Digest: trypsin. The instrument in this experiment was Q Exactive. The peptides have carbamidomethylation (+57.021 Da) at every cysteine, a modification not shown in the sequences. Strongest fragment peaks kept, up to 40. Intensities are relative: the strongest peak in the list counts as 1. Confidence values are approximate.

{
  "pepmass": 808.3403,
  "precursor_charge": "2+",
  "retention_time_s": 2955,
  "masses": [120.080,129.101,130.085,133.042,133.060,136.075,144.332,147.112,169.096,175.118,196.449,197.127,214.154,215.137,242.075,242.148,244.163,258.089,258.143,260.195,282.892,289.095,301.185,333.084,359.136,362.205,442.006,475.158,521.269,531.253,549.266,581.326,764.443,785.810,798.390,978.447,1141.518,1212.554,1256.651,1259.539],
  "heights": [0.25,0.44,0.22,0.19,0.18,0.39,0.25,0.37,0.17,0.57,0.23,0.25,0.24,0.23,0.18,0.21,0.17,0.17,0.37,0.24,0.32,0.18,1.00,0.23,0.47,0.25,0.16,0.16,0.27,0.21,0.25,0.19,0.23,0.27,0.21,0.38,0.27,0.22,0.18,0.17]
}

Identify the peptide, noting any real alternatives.
DCGAAYTESCSIGPK - high, 99%

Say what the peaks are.
129.101 is y1-H2O, 130.085 is y1-NH3, 133.042 is imm C(cam), 136.075 is imm Y, 147.112 is y1, 244.163 is y2, 258.143 is SIG internal, 289.095 is CGA internal, 301.185 is y3, 333.084 is b3, 475.158 is b5, 978.447 is y9, 1141.518 is y10, 1212.554 is y11

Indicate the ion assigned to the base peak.
Identity of m/z 301.185: y3 - the last 3 residues (GPK), charge 1+.

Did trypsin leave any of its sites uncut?
None.